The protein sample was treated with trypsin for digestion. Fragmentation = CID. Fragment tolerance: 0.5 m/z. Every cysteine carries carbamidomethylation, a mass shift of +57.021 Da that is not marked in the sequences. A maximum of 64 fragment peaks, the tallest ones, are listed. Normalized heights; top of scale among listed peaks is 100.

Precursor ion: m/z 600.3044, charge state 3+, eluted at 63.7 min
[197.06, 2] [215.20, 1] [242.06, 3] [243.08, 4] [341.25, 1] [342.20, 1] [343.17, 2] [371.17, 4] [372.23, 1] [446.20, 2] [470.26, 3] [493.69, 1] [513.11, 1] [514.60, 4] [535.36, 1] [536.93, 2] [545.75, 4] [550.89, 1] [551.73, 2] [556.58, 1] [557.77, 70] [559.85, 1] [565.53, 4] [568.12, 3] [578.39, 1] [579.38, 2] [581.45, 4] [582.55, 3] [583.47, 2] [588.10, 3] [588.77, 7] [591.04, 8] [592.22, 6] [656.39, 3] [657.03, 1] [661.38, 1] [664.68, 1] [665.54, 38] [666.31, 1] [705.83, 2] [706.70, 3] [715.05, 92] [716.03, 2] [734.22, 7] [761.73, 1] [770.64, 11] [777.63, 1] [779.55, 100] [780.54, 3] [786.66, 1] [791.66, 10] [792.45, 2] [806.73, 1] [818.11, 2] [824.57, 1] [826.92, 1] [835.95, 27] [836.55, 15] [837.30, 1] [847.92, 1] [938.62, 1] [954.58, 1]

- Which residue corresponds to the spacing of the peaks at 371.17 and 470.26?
  The gap comes to 99.09. The residue that fits is valine (V), residue mass 99.07.

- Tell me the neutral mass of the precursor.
  The value is 1797.891 Da, the product of (m/z − 1.00728) and 3.

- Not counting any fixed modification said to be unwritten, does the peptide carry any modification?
  None to report.

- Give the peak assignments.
    565.53 y9++
  665.54 y11++
  715.05 y12++
  779.55 y13++
  835.95 y14++
  557.77 y14+++
  242.06 b3+
  371.17 b4+
  470.26 b5+
  656.39 y11-H2O++
  705.83 y12-H2O++
  770.64 y13-H2O++
  372.23 b4+ isotope

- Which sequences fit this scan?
  GALEVEATHINEEMKK
Conf.: almost certain
Other contenders: -